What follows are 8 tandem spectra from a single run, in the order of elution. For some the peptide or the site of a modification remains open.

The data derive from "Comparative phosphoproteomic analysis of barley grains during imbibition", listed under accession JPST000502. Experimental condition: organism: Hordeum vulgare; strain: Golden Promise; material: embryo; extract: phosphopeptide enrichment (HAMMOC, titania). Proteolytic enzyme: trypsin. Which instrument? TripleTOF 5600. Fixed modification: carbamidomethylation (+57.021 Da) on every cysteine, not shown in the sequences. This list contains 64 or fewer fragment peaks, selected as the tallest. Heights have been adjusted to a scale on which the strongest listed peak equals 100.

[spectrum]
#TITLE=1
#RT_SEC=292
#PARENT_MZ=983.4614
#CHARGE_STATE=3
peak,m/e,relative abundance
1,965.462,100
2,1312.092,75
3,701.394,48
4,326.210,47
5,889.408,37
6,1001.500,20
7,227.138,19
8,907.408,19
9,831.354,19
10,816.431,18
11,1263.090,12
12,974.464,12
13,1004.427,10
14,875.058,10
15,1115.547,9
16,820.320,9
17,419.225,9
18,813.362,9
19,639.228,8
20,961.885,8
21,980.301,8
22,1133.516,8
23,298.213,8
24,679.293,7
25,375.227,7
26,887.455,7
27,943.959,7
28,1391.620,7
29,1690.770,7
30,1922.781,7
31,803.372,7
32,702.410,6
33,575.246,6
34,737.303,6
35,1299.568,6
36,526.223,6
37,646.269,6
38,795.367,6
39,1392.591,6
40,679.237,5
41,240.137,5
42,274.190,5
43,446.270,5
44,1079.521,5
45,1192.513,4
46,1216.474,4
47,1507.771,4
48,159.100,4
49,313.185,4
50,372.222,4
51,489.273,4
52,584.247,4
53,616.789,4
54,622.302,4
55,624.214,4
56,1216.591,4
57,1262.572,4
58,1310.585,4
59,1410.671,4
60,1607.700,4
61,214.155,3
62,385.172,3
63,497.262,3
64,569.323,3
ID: (ac)-ALVPSGS(ph)GSAPVIAEVEM(ox)NGGADPSAATVR, uncertain; alternatively (ac)-ALVPSGSGS(ph)APVIAEVEM(ox)NGGADPSAATVR, outside chance; alternatively (ac)-ALVPS(ph)GSGSAPVIAEVEM(ox)NGGADPSAATVR, outside chance
The doubt is over which residue is modified.
Interpreted peaks for the first candidate:
274.190 y(2)
446.270 y(4)
701.394 y(7)
816.431 y(8)
887.455 y(9)
1001.500 y(11)
1115.547 y(12)
1262.572 y(13)
1391.620 y(14)
1690.770 y(17)
1079.521 y(22)(2+)
1312.092 y(27)(2+)
875.058 y(27)(3+)
227.138 b(2)
326.210 b(3)
1263.090 y(27)-H3PO4(2+)
298.213 a(3)

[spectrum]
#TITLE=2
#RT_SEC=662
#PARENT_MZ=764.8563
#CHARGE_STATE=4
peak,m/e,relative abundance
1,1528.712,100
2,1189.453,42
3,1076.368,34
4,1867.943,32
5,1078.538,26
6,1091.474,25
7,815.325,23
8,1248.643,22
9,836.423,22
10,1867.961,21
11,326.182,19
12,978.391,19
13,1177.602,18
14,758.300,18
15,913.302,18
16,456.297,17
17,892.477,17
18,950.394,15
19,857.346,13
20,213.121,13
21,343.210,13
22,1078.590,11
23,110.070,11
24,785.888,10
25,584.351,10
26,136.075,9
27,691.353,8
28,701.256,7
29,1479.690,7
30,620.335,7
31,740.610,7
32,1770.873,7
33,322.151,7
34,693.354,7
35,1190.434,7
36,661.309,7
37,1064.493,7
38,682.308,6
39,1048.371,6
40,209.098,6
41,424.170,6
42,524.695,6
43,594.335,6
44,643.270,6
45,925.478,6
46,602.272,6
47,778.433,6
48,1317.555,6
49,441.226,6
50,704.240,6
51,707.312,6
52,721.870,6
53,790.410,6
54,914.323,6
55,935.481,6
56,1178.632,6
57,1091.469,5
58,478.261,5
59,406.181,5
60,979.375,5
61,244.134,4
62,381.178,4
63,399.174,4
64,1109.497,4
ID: S(ph)RAGSSDDGYLPVTGAGHAVGEGGGHQLPAR, uncertain; alternatively SRAGS(ph)SDDGYLPVTGAGHAVGEGGGHQLPAR, outside chance; alternatively SRAGSS(ph)DDGYLPVTGAGHAVGEGGGHQLPAR, outside chance
The doubt is over which residue is modified.
Interpreted peaks for the first candidate:
343.210 y(3)
456.297 y(4)
584.351 y(5)
778.433 y(7)
892.477 y(9)
1078.538 y(11)
1177.602 y(12)
1248.643 y(13)
693.354 y(14)(2+)
721.870 y(15)(2+)
785.888 y(17)(2+)
836.423 y(18)(2+)
1770.873 y(19)
1867.961 y(20)
913.302 b(9)
1076.368 b(10)
1189.453 b(11)
326.182 y(3)-NH3
925.478 y(20)-H2O(2+)
441.226 b(5)-H3PO4
643.270 b(7)-H3PO4
758.300 b(8)-H3PO4
815.325 b(9)-H3PO4
978.391 b(10)-H3PO4
1091.474 b(11)-H3PO4
1048.371 a(10)
1528.712 prec(2+)
110.070 imm. H
136.075 imm. Y

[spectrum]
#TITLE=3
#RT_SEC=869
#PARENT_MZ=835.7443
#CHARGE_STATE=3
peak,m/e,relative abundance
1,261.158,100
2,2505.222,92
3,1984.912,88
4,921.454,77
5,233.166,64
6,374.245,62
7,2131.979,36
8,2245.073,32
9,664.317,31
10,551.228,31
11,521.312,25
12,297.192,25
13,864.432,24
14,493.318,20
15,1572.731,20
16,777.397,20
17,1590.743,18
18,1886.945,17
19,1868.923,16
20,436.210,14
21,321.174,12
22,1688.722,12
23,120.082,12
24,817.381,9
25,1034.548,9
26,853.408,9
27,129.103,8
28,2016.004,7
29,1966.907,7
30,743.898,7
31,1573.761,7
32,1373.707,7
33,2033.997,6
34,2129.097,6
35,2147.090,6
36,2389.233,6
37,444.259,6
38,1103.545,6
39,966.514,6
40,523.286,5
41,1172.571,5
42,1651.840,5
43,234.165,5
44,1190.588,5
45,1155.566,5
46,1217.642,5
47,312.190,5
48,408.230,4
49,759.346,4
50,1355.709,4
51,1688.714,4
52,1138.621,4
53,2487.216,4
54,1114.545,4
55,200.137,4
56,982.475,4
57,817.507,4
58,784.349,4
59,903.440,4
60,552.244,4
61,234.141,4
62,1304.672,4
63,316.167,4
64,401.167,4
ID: LFLFPAKPESSSS(ph)LGSLLDDSSK, favoured; alternatively LFLFPAKPESSS(ph)SLGSLLDDSSK, outside chance
The doubt is over which residue is modified.
Interpreted peaks for the first candidate:
234.141 y(2)
321.174 y(3)
436.210 y(4)
551.228 y(5)
664.317 y(6)
777.397 y(7)
864.432 y(8)
921.454 y(9)
1034.548 y(10)
1688.722 y(16)
1984.912 y(19)
2131.979 y(20)
2245.073 y(21)
261.158 b(2)
374.245 b(3)
521.312 b(4)
817.507 b(7)
1217.642 b(11)
1304.672 b(12)
129.103 y(1)-H2O
903.440 y(9)-H2O
1103.545 y(11)-H3PO4
1190.588 y(12)-H3PO4
1590.743 y(16)-H3PO4
1886.945 y(19)-H3PO4
1966.907 y(19)-H2O
2033.997 y(20)-H3PO4
2147.090 y(21)-H3PO4
1373.707 b(13)-H3PO4
743.898 b(14)-H3PO4(2+)
233.166 a(2)
493.318 a(4)
2505.222 prec
297.192 int. PAK
316.167 int. FPA
401.167 int. PESS
408.230 int. FLF
444.259 int. FPAK
523.286 int. PAKPE
120.082 imm. F

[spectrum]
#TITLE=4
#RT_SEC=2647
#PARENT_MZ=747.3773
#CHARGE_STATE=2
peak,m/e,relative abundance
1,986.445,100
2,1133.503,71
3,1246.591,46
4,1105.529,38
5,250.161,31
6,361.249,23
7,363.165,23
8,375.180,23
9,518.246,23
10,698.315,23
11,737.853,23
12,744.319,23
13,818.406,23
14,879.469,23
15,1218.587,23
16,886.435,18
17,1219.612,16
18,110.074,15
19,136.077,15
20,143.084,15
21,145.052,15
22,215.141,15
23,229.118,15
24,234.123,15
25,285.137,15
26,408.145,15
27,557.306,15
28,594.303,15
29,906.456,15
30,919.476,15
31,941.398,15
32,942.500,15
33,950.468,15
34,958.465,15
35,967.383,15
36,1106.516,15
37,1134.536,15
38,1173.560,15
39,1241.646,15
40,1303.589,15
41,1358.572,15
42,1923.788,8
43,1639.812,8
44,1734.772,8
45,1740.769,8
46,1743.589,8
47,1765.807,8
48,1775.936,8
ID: DVERDEIEFITK, probable
Interpreted peaks:
361.249 y(3)
879.469 y(7)
744.319 b(6)
986.445 b(8)
1133.503 b(9)
1246.591 b(10)

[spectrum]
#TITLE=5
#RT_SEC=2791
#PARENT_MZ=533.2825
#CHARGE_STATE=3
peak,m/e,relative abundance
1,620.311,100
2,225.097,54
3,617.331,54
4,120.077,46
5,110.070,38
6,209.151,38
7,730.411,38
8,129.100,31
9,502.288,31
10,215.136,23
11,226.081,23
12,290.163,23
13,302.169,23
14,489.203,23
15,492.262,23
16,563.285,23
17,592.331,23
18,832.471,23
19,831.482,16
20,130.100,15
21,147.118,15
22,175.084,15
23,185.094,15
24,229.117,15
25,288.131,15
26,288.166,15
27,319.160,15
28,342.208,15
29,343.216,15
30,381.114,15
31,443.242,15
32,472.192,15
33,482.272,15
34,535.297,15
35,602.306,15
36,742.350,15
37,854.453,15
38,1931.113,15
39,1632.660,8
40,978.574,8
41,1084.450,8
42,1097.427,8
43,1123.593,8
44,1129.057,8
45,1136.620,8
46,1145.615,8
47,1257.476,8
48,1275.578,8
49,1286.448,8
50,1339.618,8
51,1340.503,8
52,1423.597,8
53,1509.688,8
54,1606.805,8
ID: HSLPGAGFTLDQLNK, probable
Interpreted peaks:
617.331 y(5)
730.411 y(6)
225.097 b(2)
492.262 b(5)
563.285 b(6)
620.311 b(7)
129.100 y(1)-H2O
1145.615 y(11)-H2O
602.306 b(7)-H2O
535.297 a(6)
110.070 imm. H

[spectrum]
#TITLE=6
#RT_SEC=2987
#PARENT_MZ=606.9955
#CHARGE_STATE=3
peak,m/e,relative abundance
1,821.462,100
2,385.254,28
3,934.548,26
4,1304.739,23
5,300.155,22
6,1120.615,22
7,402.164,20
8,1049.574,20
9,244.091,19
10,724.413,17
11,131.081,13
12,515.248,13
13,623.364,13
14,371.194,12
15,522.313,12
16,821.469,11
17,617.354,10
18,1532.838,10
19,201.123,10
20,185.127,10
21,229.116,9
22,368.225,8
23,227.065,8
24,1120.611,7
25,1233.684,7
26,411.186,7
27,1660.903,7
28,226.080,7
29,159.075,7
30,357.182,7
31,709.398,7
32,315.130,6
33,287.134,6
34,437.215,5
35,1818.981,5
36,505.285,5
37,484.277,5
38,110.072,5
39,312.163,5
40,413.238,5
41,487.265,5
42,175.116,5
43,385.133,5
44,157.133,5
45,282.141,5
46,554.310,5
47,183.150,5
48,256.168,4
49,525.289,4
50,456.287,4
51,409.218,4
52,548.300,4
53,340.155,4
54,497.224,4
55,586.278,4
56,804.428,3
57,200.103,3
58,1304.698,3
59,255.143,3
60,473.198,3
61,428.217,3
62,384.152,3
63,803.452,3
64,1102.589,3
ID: SAQDIALADLPTTHPIR, secure
Interpreted peaks:
175.116 y(1)
385.254 y(3)
522.313 y(4)
623.364 y(5)
724.413 y(6)
821.462 y(7)
934.548 y(8)
1049.574 y(9)
525.289 y(9)(2+)
1120.611 y(10)
1233.684 y(11)
617.354 y(11)(2+)
1304.739 y(12)
709.398 y(13)(2+)
1532.838 y(14)
1660.903 y(15)
159.075 b(2)
287.134 b(3)
402.164 b(4)
515.248 b(5)
586.278 b(6)
368.225 y(3)-NH3
505.285 y(4)-NH3
803.452 y(7)-H2O
804.428 y(7)-NH3
1102.589 y(10)-H2O
384.152 b(4)-H2O
385.133 b(4)-NH3
131.081 a(2)
1818.981 prec
157.133 int. IA-CO
185.127 int. IA
200.103 int. AQ
201.123 int. DI-CO
229.116 int. DI
244.091 int. QD
256.168 int. ALA
300.155 int. DIA
315.130 int. AQD
371.194 int. ALAD
413.238 int. DIAL
428.217 int. AQDI
437.215 int. PTTH
110.072 imm. H

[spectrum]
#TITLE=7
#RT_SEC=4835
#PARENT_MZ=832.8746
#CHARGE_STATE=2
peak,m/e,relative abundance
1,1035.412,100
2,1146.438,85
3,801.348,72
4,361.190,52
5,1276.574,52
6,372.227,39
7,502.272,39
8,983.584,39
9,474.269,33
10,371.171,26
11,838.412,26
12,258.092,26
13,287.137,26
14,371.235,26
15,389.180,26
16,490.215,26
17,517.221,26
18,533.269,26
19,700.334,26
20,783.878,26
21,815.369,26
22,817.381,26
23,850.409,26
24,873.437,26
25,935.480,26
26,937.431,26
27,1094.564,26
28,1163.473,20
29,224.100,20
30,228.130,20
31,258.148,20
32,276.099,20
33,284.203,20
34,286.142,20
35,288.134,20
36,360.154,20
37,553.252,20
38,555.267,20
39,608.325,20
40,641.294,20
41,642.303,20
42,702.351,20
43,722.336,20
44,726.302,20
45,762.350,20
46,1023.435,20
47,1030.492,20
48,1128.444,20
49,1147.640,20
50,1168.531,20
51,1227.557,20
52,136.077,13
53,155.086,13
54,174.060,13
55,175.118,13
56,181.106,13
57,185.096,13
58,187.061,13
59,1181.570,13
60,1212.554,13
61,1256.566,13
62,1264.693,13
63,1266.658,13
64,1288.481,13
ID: MSGLLQSFTM(ox)T(ph)PQK, favoured; alternatively MSGLLQSFT(ph)M(ox)TPQK, outside chance
The doubt is over which residue is modified.
Interpreted peaks for the first candidate:
372.227 y(3)
1035.412 y(8)
1163.473 y(9)
1276.574 y(10)
276.099 b(3)
389.180 b(4)
502.272 b(5)
258.148 y(2)-NH3
850.409 y(7)-H3PO4
937.431 y(8)-H3PO4
1146.438 y(9)-NH3
1212.554 y(10)-CH4SO
258.092 b(3)-H2O
371.171 b(4)-H2O
700.334 b(7)-NH3
361.190 a(4)
474.269 a(5)
783.878 prec-H3PO4(2+)

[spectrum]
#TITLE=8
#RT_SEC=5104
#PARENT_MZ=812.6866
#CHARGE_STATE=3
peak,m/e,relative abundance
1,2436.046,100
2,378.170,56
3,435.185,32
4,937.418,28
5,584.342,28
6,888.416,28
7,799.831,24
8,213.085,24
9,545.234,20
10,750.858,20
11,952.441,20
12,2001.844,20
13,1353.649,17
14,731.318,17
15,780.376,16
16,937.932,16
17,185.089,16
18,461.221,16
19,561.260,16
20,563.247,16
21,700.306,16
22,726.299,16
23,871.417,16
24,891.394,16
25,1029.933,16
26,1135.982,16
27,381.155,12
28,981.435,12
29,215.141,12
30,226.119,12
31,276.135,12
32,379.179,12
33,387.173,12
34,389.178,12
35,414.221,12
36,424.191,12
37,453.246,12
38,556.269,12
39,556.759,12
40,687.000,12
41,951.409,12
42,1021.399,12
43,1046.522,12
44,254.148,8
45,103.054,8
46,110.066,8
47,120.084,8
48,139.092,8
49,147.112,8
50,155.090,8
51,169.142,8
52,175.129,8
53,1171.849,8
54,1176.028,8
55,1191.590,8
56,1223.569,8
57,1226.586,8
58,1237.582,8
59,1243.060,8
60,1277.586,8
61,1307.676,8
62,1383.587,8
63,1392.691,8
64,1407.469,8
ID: SRHPGGST(ph)HPDLEFFQQGPDF, outside chance; alternatively S(ph)RHPGGSTHPDLEFFQQGPDF, outside chance; alternatively SRHPGGS(ph)THPDLEFFQQGPDF, outside chance
The doubt is over which residue is modified.
Interpreted peaks for the first candidate:
378.170 y(3)
435.185 y(4)
563.247 y(5)
951.409 y(16)(2+)
726.299 b(13)(2+)
799.831 b(14)(2+)
937.418 b(16)(2+)
2001.844 b(17)
1029.933 b(18)(2+)
1135.982 b(20)(2+)
545.234 y(5)-H2O
461.221 b(4)-NH3
1353.649 b(13)-H3PO4
750.858 b(14)-H3PO4(2+)
888.416 b(16)-H3PO4(2+)
952.441 b(17)-H3PO4(2+)
2436.046 prec